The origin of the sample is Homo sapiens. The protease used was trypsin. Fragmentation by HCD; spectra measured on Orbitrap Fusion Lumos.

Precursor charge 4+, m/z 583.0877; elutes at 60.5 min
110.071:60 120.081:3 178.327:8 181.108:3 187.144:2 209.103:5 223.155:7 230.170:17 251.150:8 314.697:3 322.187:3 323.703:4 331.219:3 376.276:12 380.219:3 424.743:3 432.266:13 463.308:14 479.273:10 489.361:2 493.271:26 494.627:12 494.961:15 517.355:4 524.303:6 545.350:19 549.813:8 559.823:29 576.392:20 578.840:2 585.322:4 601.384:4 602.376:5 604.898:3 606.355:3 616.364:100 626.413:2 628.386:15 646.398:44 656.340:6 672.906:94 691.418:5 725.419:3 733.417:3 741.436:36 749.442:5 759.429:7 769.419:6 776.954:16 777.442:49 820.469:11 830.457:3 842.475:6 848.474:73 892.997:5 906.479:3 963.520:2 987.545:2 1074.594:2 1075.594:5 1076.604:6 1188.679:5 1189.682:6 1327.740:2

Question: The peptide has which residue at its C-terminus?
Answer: The residue is lysine (K).

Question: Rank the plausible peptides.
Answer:
  (tmt)-TTITMAHLLAAREDLSK(tmt), 99%

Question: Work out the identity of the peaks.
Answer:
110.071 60 H immonium
120.081 3 unassigned
178.327 8 unassigned
181.108 3 int. AH-CO
187.144 2 unassigned
209.103 5 int. AH
223.155 7 y2-H2O^2+
230.170 17 whole tag
251.150 8 int. HL
314.697 3 unassigned
322.187 3 int. AHL
323.703 4 unassigned
331.219 3 b1
376.276 12 y1
380.219 3 unassigned
424.743 3 unassigned
432.266 13 b2
463.308 14 y2
479.273 10 unassigned
489.361 2 unassigned
493.271 26 b7^2+
494.627 12 y11^3+
494.961 15 y11^3+ isotope
517.355 4 a3
524.303 6 y7^2+
545.350 19 b3
549.813 8 b8^2+
559.823 29 y8^2+
576.392 20 y3
578.840 2 unassigned
585.322 4 b14^3+
601.384 4 unassigned
602.376 5 unassigned
604.898 3 unassigned
606.355 3 b9^2+
616.364 100 y9^2+
626.413 2 unassigned
628.386 15 b4-H2O
646.398 44 b4
656.340 6 unassigned
672.906 94 y10^2+
691.418 5 y4
725.419 3 unassigned
733.417 3 unassigned
741.436 36 y11^2+
749.442 5 a5
759.429 7 b5-H2O
769.419 6 unassigned
776.954 16 y12^2+
777.442 49 b5
820.469 11 y5
830.457 3 b6-H2O
842.475 6 y13^2+
848.474 73 b6
892.997 5 y14^2+
906.479 3 unassigned
963.520 2 unassigned
987.545 2 unassigned
1074.594 2 unassigned
1075.594 5 unassigned
1076.604 6 unassigned
1188.679 5 unassigned
1189.682 6 unassigned
1327.740 2 unassigned

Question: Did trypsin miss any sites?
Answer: Uncut after R12; total 1.